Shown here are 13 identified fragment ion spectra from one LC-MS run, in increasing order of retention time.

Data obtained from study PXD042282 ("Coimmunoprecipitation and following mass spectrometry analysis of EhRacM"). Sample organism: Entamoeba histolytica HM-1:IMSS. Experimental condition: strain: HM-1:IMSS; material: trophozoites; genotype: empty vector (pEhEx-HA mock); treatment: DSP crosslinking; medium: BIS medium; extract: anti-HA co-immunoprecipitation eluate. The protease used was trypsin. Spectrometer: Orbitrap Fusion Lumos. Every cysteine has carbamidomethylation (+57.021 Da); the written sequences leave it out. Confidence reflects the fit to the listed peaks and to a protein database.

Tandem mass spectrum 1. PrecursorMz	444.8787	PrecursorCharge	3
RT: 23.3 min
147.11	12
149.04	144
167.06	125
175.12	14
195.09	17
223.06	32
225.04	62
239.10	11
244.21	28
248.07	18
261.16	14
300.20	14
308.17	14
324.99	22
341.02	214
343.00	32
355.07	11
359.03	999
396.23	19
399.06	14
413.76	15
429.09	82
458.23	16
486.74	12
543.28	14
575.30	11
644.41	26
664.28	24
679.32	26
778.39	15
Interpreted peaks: 679.32 [y6]; 248.07 [b2]; 458.23 [y8 2+]; 778.39 [y7]; 261.16 [y2]; 543.28 [y10 2+]; 147.11 [y1]; 486.74 [y9 2+]
Possible peptides:
- SCIGHVTTSENK 0.90
Molecular formula: C53H89N17O21S
Calculated monoisotopic mass: 1331.6140 Da
Matched intensity: 6%
Precursor neutral mass: 1331.614 Da
Residues whose order the peaks leave open: S1-C2, T7-E10

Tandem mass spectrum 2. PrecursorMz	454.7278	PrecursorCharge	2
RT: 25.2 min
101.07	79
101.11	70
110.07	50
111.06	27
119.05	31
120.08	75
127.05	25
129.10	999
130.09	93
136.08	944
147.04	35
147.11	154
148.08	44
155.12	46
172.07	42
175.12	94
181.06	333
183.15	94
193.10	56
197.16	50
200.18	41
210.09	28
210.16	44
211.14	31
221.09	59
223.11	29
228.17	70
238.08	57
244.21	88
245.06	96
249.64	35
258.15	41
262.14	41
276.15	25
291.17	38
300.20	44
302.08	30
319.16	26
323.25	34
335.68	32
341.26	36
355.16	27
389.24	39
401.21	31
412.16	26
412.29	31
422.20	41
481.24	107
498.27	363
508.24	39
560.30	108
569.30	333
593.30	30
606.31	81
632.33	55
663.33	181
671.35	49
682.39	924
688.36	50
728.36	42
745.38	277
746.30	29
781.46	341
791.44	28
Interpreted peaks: 129.10 [y1-H2O]; 136.08 [Y immonium]; 745.38 [y7]; 147.11 [y1]; 560.30 [y5]; 130.09 [y1-NH3]; 101.07 [Q immonium]; 101.11 [K immonium]; 221.09 [b2]; 193.10 [a2]; 688.36 [y6]; 728.36 [y7-NH3]; 258.15 [y2-H2O]; 389.24 [y3]; 335.68 [y6-H2O 2+]; 276.15 [y2]
Possible peptides:
- YGQGNLEK 0.99
Molecular formula: C39H61N11O14
Calculated monoisotopic mass: 907.4399 Da
Matched intensity: 41%
Precursor neutral mass: 907.441 Da
Residues whose order the peaks leave open: G4-N5

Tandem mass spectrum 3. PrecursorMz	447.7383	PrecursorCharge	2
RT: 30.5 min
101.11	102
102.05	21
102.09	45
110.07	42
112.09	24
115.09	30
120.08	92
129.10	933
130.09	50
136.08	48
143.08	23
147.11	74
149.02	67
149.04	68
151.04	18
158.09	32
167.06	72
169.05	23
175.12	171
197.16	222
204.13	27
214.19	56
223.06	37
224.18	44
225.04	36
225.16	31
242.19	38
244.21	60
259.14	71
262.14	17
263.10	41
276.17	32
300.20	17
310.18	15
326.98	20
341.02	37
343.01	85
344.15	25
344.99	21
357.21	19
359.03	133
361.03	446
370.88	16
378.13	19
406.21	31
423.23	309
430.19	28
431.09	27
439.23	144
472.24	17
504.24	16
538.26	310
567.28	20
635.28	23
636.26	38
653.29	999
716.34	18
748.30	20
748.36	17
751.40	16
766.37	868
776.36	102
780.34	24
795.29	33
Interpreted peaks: 653.29 [y5]; 766.37 [y6]; 538.26 [y4]; 423.23 [y3]; 175.12 [y1]; 439.23 [prec-NH3 2+]; 101.11 [a1]; 120.08 [F immonium]; 259.14 [y2-NH3]; 214.19 [a2]; 224.18 [b2-H2O]; 263.10 [int. DF]; 636.26 [y5-NH3]; 242.19 [b2]; 276.17 [y2]; 158.09 [y1-NH3]; 406.21 [y3-NH3]; 225.16 [b2-NH3]; 344.15 [int. IDD]; 112.09 [R-NH3 immonium]; 635.28 [y5-H2O]; 357.21 [b3]; 378.13 [int. DDF]; 748.36 [y6-H2O]; 472.24 [b4]
Possible peptides:
- KIDDFTR 0.99
Molecular formula: C39H63N11O13
Calculated monoisotopic mass: 893.4607 Da
Matched intensity: 54%
Precursor neutral mass: 893.462 Da
Residues whose order the peaks leave open: none

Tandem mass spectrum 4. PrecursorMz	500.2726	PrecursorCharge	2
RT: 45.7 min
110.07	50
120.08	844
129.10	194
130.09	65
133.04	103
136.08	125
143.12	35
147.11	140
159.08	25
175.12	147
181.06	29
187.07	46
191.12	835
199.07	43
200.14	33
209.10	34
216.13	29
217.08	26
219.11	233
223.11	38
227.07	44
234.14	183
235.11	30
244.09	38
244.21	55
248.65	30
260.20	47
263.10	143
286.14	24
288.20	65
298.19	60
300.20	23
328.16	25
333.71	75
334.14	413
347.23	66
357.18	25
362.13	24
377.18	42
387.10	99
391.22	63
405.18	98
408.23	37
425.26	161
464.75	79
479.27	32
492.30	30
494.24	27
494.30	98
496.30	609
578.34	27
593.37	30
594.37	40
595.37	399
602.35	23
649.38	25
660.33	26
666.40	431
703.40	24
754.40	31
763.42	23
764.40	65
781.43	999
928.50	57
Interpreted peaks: 781.43 [y7]; 120.08 [F immonium]; 191.12 [a2]; 496.30 [y4]; 666.40 [y6]; 334.14 [b3]; 595.37 [y5]; 219.11 [b2]; 425.26 [y3]; 175.12 [y1]; 263.10 [int. FD]; 405.18 [b4]; 464.75 [y8 2+]; 333.71 [y6 2+]; 764.40 [y7-NH3]; 288.20 [y2]; 391.22 [y7 2+]; 298.19 [y5 2+]; 928.50 [y8]; 110.07 [H immonium]; 187.07 [int. DA]; 377.18 [a4]; 408.23 [y3-NH3]; 209.10 [int. AH]; 479.27 [y4-NH3]; 235.11 [int. FD-CO]; 248.65 [y4 2+]; 578.34 [y5-NH3]; 159.08 [int. DA-CO]; 649.38 [y6-NH3]; 357.18 [int. DAVA]; 286.14 [int. DAV]; 763.42 [y7-H2O]
Possible peptides:
- AFDAVAHLR 0.99
Molecular formula: C45H70N14O12
Calculated monoisotopic mass: 998.5298 Da
Matched intensity: 78%
Precursor neutral mass: 998.531 Da
Residues whose order the peaks leave open: none

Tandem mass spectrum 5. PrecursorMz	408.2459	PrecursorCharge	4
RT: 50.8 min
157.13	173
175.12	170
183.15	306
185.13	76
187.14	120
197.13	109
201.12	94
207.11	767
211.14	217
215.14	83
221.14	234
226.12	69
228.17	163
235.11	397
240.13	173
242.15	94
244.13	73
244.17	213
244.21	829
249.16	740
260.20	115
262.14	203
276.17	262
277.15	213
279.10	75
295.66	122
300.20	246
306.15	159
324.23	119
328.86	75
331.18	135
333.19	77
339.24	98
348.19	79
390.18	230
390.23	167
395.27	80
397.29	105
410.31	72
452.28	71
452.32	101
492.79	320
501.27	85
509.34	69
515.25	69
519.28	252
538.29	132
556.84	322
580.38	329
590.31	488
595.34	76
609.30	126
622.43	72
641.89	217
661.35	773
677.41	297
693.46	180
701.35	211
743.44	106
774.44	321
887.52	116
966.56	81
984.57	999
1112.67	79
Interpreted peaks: 984.57 [y9]; 661.35 [y6]; 207.11 [int. YA-CO]; 249.16 [a2]; 590.31 [y5]; 235.11 [int. YA]; 556.84 [y10 2+]; 774.44 [y7]; 492.79 [y9 2+]; 183.15 [int. PL-CO]; 677.41 [y13 2+]; 519.28 [y4]; 641.89 [y12 2+]; 211.14 [int. PL]; 277.15 [b2]; 262.14 [y2]; 157.13 [int. LA-CO]; 390.23 [y3]; 228.17 [int. VK]; 306.15 [int. YAA]; 331.18 [y6 2+]; 295.66 [y5 2+]; 324.23 [int. PLL]; 887.52 [y8]; 743.44 [b7]; 452.32 [int. KPLL]; 339.24 [int. KPL]; 242.15 [int. AAV]; 501.27 [y4-H2O]; 966.56 [y9-H2O]; 395.27 [int. PLLA]; 348.19 [b3]; 1112.67 [y10]; 185.13 [int. LA]; 595.34 [int. PLLAAE]; 328.86 [y9 3+]; 244.13 [y2-H2O]
Possible peptides:
- IYAAVKPLLAAEKDK 0.99
Molecular formula: C76H128N18O21
Calculated monoisotopic mass: 1628.9501 Da
Matched intensity: 67%
Precursor neutral mass: 1628.954 Da
Residues whose order the peaks leave open: I1-Y2, A4-V5, D14-K15

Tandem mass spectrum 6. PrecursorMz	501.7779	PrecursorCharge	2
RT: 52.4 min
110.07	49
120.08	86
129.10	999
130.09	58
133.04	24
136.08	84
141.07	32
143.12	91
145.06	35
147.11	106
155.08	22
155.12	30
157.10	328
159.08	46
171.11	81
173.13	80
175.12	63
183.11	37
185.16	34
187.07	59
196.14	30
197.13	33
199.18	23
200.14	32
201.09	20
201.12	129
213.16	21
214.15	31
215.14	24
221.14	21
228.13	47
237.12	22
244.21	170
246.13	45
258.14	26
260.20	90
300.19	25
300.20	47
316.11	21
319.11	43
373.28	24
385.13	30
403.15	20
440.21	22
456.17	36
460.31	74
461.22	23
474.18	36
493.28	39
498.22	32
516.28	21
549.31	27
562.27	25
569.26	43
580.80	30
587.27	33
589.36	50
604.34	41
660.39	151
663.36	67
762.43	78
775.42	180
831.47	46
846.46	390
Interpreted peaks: 129.10 [a2]; 846.46 [y8]; 157.10 [b2]; 775.42 [y7]; 660.39 [y6]; 201.12 [int. SI]; 147.11 [y1]; 143.12 [int. VA-CO]; 260.20 [y2]; 171.11 [int. VA]; 173.13 [int. SI-CO]; 460.31 [y4]; 187.07 [int. AD]; 130.09 [y1-NH3]; 589.36 [y5]; 228.13 [b3]; 159.08 [int. AD-CO]; 183.11 [int. SI-H2O]; 200.14 [a3]; 373.28 [y3]; 316.11 [int. DAE]; 201.09 [int. AE]; 403.15 [int. DAES]
Possible peptides:
- GVADAESILK 0.99
Molecular formula: C43H75N11O16
Calculated monoisotopic mass: 1001.5393 Da
Matched intensity: 65%
Precursor neutral mass: 1001.541 Da
Residues whose order the peaks leave open: G1-V2

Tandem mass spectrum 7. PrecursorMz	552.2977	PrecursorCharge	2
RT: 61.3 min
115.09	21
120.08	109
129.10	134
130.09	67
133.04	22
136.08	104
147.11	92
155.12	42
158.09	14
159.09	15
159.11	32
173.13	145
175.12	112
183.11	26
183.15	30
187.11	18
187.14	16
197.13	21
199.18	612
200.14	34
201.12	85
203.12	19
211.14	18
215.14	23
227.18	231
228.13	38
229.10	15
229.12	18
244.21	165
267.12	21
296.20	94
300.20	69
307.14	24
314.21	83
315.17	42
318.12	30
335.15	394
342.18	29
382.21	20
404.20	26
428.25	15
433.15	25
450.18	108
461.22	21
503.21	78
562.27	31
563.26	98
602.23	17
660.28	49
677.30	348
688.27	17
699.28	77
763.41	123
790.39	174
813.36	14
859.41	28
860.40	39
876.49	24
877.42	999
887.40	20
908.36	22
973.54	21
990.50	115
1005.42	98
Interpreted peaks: 877.42 [y7]; 199.18 [a2]; 335.15 [y2]; 677.30 [y5]; 227.18 [b2]; 790.39 [y6]; 173.13 [int. LS-CO]; 990.50 [y8]; 175.12 [y1]; 450.18 [y3]; 563.26 [y4]; 296.20 [b3-H2O]; 201.12 [int. LS]; 314.21 [b3]; 660.28 [y5-NH3]; 315.17 [int. SLN]; 860.40 [y7-NH3]; 228.13 [int. LN]; 200.14 [int. LN-CO]; 318.12 [y2-NH3]; 859.41 [y7-H2O]; 183.11 [int. LS-H2O]; 433.15 [y3-NH3]; 133.04 [C(cam) immonium]; 229.12 [int. ID]; 428.25 [int. LSLN]; 158.09 [y1-NH3]
Possible peptides:
- LLSLNIDCR 0.99
Molecular formula: C46H82N14O15S
Calculated monoisotopic mass: 1102.5805 Da
Matched intensity: 70%
Precursor neutral mass: 1102.581 Da
Residues whose order the peaks leave open: none

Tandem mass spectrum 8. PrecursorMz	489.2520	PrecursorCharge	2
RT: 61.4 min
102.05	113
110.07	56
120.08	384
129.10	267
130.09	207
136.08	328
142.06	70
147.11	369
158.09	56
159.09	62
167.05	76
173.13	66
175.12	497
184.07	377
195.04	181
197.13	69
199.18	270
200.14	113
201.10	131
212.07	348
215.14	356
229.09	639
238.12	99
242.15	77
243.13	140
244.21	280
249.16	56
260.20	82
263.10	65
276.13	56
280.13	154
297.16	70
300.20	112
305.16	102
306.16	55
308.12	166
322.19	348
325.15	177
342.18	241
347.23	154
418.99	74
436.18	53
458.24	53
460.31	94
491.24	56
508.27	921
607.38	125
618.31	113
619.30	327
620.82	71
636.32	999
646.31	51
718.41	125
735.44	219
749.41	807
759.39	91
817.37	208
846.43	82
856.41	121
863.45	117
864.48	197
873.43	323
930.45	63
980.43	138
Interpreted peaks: 636.32 [y4]; 508.27 [y3]; 749.41 [y5]; 229.09 [b2]; 175.12 [y1]; 120.08 [F immonium]; 322.19 [y2]; 212.07 [b2-NH3]; 619.30 [y4-NH3]; 342.18 [b3]; 325.15 [b3-NH3]; 201.10 [a2]; 863.45 [y6]; 618.31 [y4-H2O]; 305.16 [y2-NH3]; 846.43 [y6-NH3]; 242.15 [int. LQ]; 159.09 [W immonium]; 158.09 [y1-NH3]; 491.24 [y3-NH3]
Possible peptides:
- NNLQWFR 0.99
Molecular formula: C45H64N14O11
Calculated monoisotopic mass: 976.4879 Da
Matched intensity: 50%
Precursor neutral mass: 976.489 Da
Residues whose order the peaks leave open: none
Probably mixed in: LEQFLSIK (2+), giving 147.11 [y1]; 243.13 [b2]; 260.20 [y2]; 347.23 [y3]; 460.31 [y4]; 607.38 [y5]; 735.44 [y6]; 864.48 [y7]

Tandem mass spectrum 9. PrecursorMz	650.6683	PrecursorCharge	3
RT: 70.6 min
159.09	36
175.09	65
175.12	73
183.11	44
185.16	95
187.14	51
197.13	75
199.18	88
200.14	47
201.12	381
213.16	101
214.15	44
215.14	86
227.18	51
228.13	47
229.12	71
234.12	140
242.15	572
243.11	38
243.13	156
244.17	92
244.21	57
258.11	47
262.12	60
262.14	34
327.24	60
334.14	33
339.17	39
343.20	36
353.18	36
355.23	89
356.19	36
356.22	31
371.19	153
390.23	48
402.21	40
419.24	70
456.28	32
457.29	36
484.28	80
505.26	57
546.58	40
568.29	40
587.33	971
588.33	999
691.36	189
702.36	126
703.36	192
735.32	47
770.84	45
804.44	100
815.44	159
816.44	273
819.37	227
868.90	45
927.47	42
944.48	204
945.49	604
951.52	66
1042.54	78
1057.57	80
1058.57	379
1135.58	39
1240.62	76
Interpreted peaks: 234.12 [a2]; 244.17 [y2]; 1042.54 [y9]; 262.12 [b2]; 356.22 [y6 2+]
Possible peptides:
- NFTLFDAVSDEEKPIPK 0.90
Molecular formula: C89H136N20O29
Calculated monoisotopic mass: 1948.9782 Da
Matched intensity: 5%
Precursor neutral mass: 1948.983 Da
Residues whose order the peaks leave open: N1-F2, T3-V8, S9-E11, E12-I15, P16-K17
Probably mixed in: GAIIEIDPAPFR (2+), giving 175.12 [y1]; 242.15 [b3]; 355.23 [b4]; 419.24 [y3]; 484.28 [b5]; 587.33 [y5]; 702.36 [y6]; 815.44 [y7]; 944.48 [y8]; 1057.57 [y9]

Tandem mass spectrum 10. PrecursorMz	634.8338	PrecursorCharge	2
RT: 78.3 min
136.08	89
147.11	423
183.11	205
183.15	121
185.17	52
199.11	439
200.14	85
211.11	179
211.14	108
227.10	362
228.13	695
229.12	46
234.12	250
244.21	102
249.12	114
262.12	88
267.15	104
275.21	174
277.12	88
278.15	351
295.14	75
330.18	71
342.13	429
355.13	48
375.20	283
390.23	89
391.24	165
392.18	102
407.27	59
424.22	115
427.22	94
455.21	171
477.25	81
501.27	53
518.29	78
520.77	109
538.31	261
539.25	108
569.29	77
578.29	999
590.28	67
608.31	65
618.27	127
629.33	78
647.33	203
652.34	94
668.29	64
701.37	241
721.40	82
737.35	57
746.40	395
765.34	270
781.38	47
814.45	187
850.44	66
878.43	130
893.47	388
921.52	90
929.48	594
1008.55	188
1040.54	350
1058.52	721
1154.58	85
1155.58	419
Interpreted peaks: 578.29 [y9 2+]; 1058.52 [y8]; 929.48 [y7]; 199.11 [int. PE-CO]; 342.13 [int. PED]; 147.11 [y1]; 1155.58 [y9]; 227.10 [int. PE]; 278.15 [y2]; 765.34 [int. PEDLYF]; 538.31 [y4]; 701.37 [y5]; 814.45 [y6]; 455.21 [b4]; 391.24 [y3]; 878.43 [b7]; 183.15 [a2]; 424.22 [int. LYF]; 539.25 [int. DLYF]; 211.14 [b2]; 392.18 [int. DLY]; 427.22 [a4]; 136.08 [Y immonium]; 569.29 [y9-H2O 2+]; 850.44 [a7]; 229.12 [int. DL]
Possible peptides:
- IPEDLYFLMK 0.99
Molecular formula: C61H93N11O16S
Calculated monoisotopic mass: 1267.6522 Da
Matched intensity: 56%
Precursor neutral mass: 1267.653 Da
Residues whose order the peaks leave open: none

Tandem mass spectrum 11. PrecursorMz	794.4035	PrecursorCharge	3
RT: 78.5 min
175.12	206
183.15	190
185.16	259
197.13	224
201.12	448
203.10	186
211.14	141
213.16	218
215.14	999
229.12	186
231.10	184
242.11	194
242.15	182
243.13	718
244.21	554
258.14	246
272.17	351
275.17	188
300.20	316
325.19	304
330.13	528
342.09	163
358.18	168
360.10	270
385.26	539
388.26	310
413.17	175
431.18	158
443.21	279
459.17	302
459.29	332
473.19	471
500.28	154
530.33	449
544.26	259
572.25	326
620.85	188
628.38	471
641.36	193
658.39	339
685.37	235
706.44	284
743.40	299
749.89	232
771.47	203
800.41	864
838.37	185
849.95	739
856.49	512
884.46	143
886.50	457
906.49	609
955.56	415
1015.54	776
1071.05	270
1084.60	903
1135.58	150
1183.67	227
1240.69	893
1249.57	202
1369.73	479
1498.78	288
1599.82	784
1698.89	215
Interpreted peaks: 215.14 [b2]; 1015.54 [y9]; 886.50 [y8]; 530.33 [y5]; 658.39 [y6]; 459.29 [y4]; 388.26 [y3]; 325.19 [b3-H2O]; 258.14 [y2-NH3]; 197.13 [b2-H2O]; 771.47 [y7]; 1249.57 [b11-H2O]; 641.36 [y6-NH3]; 275.17 [y2]; 358.18 [int. PIM(+15.99)]; 431.18 [int. DSVE]; 884.46 [b8-H2O]
Possible peptides:
- ITQPIM(+15.99)TTYDSVEDLQAALQK 0.90
Molecular formula: C103H169N25O37S
Calculated monoisotopic mass: 2380.1832 Da
Matched intensity: 25%
Precursor neutral mass: 2380.189 Da
Residues whose order the peaks leave open: I1-T2, Q3-V12, Q20-K21
Probably mixed in: IEDDVLVTEEGVEVLDKDIPR (3+), giving 175.12 [y1]; 243.13 [b2]; 272.17 [y2]; 385.26 [y3]; 473.19 [b4]; 500.28 [y4]; 572.25 [b5]; 628.38 [y5]; 743.40 [y6]; 856.49 [y7]; 955.56 [y8]; 1084.60 [y9]; 1183.67 [y10]; 1240.69 [y11]; 1369.73 [y12]; 1498.78 [y13]; 1599.82 [y14]; 1698.89 [y15]

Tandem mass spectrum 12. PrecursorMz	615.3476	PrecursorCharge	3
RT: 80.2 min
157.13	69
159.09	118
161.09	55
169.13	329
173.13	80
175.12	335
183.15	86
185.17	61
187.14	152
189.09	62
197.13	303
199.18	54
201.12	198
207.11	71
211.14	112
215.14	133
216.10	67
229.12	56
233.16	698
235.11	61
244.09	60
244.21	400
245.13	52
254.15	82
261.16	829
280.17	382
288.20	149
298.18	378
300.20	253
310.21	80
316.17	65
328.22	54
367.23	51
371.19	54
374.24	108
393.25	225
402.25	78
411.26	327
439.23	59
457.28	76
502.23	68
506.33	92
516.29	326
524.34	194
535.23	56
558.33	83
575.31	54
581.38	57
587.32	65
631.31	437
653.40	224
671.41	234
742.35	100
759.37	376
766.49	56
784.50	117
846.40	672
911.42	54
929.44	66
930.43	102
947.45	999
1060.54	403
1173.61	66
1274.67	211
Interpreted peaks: 947.45 [y8]; 261.16 [b2]; 233.16 [a2]; 846.40 [y7]; 631.31 [y5]; 1060.54 [y9]; 280.17 [int. PVT-H2O]; 298.18 [int. PVT]; 759.37 [y6]; 175.12 [y1]; 169.13 [int. PV-CO]; 411.26 [int. IPVT]; 516.29 [y4]; 197.13 [int. PV]; 671.41 [b6]; 653.40 [b6-H2O]; 1274.67 [y11]; 201.12 [int. VT]; 524.34 [int. PVTII]; 187.14 [int. TI-CO]; 288.20 [y2]; 215.14 [int. TI]; 784.50 [b7]; 211.14 [int. IP]; 374.24 [b3]; 930.43 [y8-NH3]; 742.35 [y6-NH3]; 183.15 [int. IP-CO]; 173.13 [int. VT-CO]; 310.21 [int. IPV]; 402.25 [y3]; 457.28 [int. FIPV]; 216.10 [int. SQ]; 1173.61 [y10]; 929.44 [y8-H2O]; 587.32 [y10 2+]; 189.09 [int. TS]; 244.09 [int. QD]; 766.49 [b7-H2O]; 161.09 [int. TS-CO]; 371.19 [y6-H2O 2+]; 328.22 [int. TII]
Possible peptides:
- IFIPVTIITSQDNNIR 0.99
Molecular formula: C83H138N22O25
Calculated monoisotopic mass: 1843.0203 Da
Matched intensity: 82%
Precursor neutral mass: 1843.021 Da
Residues whose order the peaks leave open: I1-F2, P4-V5

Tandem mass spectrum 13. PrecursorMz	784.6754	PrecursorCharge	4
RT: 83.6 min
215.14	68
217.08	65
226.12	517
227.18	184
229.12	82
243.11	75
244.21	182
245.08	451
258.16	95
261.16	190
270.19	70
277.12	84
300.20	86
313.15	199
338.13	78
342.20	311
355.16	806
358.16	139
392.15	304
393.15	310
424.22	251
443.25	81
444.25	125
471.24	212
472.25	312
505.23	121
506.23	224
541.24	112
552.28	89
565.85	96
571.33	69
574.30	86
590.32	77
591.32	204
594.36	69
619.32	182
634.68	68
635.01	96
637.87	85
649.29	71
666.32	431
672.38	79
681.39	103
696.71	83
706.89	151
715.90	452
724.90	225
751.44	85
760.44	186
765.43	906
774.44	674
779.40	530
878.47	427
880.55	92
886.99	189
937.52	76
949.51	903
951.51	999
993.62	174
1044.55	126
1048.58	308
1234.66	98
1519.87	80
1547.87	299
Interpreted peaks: 951.51 [b18 2+]; 765.43 [b15-H2O 2+]; 949.51 [y9]; 355.16 [int. PQE]; 774.44 [b15 2+]; 779.40 [y7]; 226.12 [int. PQ]; 715.90 [b14-H2O 2+]; 666.32 [y6]; 878.47 [y8]; 1048.58 [y10]; 1547.87 [b15]; 424.22 [y4]; 724.90 [b14 2+]; 261.16 [y3]; 886.99 [b17 2+]; 993.62 [b9]; 1044.55 [b19 2+]; 541.24 [int. PQEW]; 681.39 [b13 2+]; 1234.66 [y11]; 565.85 [b10 2+]; 635.01 [b18 3+ isotope]; 552.28 [y5]; 637.87 [b12 2+]; 696.71 [b19 3+]; 1519.87 [a15]; 672.38 [b13-H2O 2+]; 243.11 [int. NQ]; 649.29 [y6-NH3]; 270.19 [b2]; 571.33 [b5]; 594.36 [b11 2+]; 634.68 [b18 3+]
Possible peptides:
- RIPGFPIVLHGSSSVPQEWVAVINQYGGK 0.99
Molecular formula: C145H223N39O39
Calculated monoisotopic mass: 3134.6665 Da
Matched intensity: 67%
Precursor neutral mass: 3134.672 Da
Residues whose order the peaks leave open: R1-I2, P3-F5, P6-L9, P16-Q17, G27-K29